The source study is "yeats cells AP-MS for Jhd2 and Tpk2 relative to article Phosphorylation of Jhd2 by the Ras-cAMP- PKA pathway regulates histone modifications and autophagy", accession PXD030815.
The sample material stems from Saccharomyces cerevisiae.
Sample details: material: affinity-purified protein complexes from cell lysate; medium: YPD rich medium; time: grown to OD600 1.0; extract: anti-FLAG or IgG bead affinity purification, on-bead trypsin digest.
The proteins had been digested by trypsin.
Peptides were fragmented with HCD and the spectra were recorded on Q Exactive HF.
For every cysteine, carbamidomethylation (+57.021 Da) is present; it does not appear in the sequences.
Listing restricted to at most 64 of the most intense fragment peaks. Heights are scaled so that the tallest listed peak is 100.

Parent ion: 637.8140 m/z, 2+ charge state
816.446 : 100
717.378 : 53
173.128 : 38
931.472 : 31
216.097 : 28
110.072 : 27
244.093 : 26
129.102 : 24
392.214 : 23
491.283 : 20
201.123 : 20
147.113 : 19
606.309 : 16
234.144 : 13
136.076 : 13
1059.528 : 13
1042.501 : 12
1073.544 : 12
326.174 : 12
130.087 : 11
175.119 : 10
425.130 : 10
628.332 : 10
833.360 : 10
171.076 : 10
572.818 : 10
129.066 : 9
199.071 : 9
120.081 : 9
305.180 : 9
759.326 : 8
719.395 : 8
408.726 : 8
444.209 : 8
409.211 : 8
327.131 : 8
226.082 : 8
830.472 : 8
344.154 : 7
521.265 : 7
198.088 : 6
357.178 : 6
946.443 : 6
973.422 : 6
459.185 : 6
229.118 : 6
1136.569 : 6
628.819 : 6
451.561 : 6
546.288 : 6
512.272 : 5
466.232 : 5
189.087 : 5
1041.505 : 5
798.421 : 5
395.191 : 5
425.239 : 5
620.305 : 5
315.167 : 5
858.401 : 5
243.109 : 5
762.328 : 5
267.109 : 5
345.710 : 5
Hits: {"TNQDPLDVSASK": "firm"}
Theoretical neutral mass: 1273.6150 Da | Precursor error: -1.2 ppm | Explained intensity: 55% | Bond coverage: 10 of 11 | Measured neutral mass: 1273.613 Da | Peptide ends: one end was not made by the enzyme | Stretches of unproven order: T1-N2
Annotated peaks:
129.10,y1-H2O
130.09,y1-NH3
147.11,y1
198.09,b2-H2O
199.07,b2-NH3
201.12,int. LD-CO
216.10,b2
229.12,int. LD
234.14,y2
243.11,int. NQ
244.09,int. QD
305.18,y3
327.13,b3-NH3
344.15,b3
392.21,y4
408.73,y8++
425.24,int. PLDV
459.19,b4
491.28,y5
512.27,int. PLDVS
521.27,y10-H2O++
606.31,y6
719.40,y7
816.45,y8
931.47,y9
1042.50,y10-NH3
1059.53,y10